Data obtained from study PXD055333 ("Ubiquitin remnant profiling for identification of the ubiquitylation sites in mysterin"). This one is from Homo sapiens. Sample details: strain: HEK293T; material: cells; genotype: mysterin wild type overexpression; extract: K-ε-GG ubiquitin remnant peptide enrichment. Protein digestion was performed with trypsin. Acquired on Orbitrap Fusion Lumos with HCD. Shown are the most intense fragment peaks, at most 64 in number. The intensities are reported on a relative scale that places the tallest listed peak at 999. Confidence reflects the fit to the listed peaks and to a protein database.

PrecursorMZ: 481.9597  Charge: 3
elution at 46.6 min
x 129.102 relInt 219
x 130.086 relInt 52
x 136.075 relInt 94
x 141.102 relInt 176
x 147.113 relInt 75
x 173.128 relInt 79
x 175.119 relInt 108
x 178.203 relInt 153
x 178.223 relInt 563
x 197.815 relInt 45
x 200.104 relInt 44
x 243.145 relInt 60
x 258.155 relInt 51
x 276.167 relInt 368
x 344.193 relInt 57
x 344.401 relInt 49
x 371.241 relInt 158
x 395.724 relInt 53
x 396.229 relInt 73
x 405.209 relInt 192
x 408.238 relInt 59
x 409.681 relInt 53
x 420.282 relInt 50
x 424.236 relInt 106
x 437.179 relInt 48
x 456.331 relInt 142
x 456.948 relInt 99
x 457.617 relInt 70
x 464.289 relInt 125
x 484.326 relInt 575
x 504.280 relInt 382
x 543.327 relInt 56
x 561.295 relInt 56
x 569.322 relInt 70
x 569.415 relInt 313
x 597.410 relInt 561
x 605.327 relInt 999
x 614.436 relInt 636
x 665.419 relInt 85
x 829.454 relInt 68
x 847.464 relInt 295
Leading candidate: RTLLIK(gg)TVETR - 99%
Chemical formula: C62H114N20O19
Theoretical neutral mass: 1442.8569 Da
Precursor mass error: +0.2 ppm
Share of listed intensity explained: 59%
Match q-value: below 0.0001
Organism: Homo sapiens
Neutral mass: 1442.857 Da
Order not shown by the fragments: R1-T2
Peak identities:
175.119	y(1)+
258.155	b(2)+
276.167	y(2)+
344.193	internal K(gg)T
371.241	b(3)+
405.209	y(3)+
420.282	b(6)++
424.236	y(6)++
456.331	a(4)+
484.326	b(4)+
504.280	y(4)+
569.415	a(5)+
597.410	b(5)+
605.327	y(5)+
829.454	y(6)-H2O+
847.464	y(6)+